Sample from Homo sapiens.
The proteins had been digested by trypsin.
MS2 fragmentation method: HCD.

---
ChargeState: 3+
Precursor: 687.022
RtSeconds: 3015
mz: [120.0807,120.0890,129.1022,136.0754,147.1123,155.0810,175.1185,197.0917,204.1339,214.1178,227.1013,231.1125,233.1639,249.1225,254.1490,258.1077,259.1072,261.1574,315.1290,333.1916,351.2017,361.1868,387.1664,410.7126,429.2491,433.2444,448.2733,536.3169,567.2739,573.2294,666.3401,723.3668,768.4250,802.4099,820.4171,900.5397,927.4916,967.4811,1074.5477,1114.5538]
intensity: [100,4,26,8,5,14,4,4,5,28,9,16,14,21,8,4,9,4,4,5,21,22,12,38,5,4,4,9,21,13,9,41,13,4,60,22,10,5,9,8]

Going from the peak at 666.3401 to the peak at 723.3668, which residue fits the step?
The step is 57.0267; glycine (G) has residue mass 57.0215 and matches it.

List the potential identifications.
EFQEGLKIFFPGVSEFGK [0.99]

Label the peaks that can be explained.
{"120.0807": "immonium F", "129.1022": "y1-H2O", "147.1123": "y1", "155.0810": "int. PG", "204.1339": "y2", "233.1639": "int. IF-CO", "249.1225": "a2", "254.1490": "int. PGV", "258.1077": "int. QE", "259.1072": "b2-H2O", "261.1574": "int. IF", "315.1290": "int. QEG", "333.1916": "y3-H2O", "351.2017": "y3", "387.1664": "b3-H2O", "410.7126": "y8 2+", "567.2739": "y5", "573.2294": "b5-H2O", "666.3401": "y6", "723.3668": "y7", "802.4099": "y8-H2O", "820.4171": "y8", "927.4916": "b8-H2O", "967.4811": "y9", "1114.5538": "y10"}

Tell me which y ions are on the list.
y1, y2, y3, y5, y6, y7, y8, y9 and y10.

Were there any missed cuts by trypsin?
After K7; 1 in total.